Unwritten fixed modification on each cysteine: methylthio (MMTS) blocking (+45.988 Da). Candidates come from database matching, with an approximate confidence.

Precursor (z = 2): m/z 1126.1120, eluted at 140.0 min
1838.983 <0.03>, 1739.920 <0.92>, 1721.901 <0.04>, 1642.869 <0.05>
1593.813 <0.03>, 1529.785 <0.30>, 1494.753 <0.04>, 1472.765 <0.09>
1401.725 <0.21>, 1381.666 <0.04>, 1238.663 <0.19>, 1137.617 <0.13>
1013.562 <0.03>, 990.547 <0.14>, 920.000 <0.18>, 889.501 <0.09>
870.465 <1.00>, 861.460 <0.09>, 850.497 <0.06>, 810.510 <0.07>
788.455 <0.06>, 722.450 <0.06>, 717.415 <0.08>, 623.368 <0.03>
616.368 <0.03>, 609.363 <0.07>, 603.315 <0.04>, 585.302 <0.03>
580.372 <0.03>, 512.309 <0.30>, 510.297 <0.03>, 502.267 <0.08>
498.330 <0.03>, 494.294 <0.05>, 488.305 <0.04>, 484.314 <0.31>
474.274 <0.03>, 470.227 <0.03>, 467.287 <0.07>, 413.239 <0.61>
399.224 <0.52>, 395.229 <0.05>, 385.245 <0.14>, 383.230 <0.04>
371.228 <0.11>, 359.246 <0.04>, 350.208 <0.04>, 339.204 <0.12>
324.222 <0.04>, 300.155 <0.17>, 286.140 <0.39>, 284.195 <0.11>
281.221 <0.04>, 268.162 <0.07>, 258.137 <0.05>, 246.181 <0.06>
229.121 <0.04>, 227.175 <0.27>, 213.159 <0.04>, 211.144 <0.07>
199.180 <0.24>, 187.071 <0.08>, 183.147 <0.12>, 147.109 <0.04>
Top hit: LIGQ[Deamidated]VPIGAYTFTTATQEIVK - very strong
PTMs: deamidation on Q4; Formula: C104H167N23O32; Calculated mass: 2250.2148 Da; Intensity explained: 88%; Order not shown by the fragments: E18-I19, V20-K21
What each peak is: y2+ +VK 246.181 | y4+ +EI 488.305 | y5+ +Q 616.368 | y6+ +T 717.415 | y7+ +A 788.455 | y8+ +T 889.501 | y9+ +T 990.547 | y10+ +F 1137.617 | y11+ +T 1238.663 | y12+ +Y 1401.725 | y13+ +A 1472.765 | y14+ +G 1529.785 | y15+ +I 1642.869 | y16+ +P 1739.920 | y16++ 870.465 | y17+ +V 1838.983 | y17++ 920.000 | b2+ +LI 227.175 | b3+ +G 284.195 | b4+ +Q[Deamidated] 413.239 | b5+ +V 512.309 | b6+ +P 609.363 | b7+ +I 722.450 | b9+ +GA 850.497 | b10+ +Y 1013.562 | y16-H2O+ 1721.901 | y16-H2O++ 861.460 | b4-H2O+ 395.229 | b5-H2O+ 494.294 | a2+ 199.180 | a4+ 385.245 | a5+ 484.314 | GQ[Deamidated] internal 187.071 | PI internal 211.144 | IV internal 213.159 | Q[Deamidated]V internal 229.121 | GQ[Deamidated]V internal 286.140 | IGQ[Deamidated] internal 300.155 | PIGA internal 339.204 | IGQ[Deamidated]V internal 399.224 | PIGAY internal 502.267 | PIGAYT internal 603.315

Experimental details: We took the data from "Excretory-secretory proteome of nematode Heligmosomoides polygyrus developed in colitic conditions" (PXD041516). In terms of species, the sample is from Heligmosomoides polygyrus bakeri. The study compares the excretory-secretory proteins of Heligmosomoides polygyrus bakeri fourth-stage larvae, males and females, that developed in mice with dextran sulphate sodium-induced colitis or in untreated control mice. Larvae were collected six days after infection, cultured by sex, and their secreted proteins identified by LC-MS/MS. Recorded for this sample: material: excretory-secretory products; time: L4 stage (6 days post infection). The sample was digested using trypsin. MS/MS acquired on LTQ Orbitrap Elite.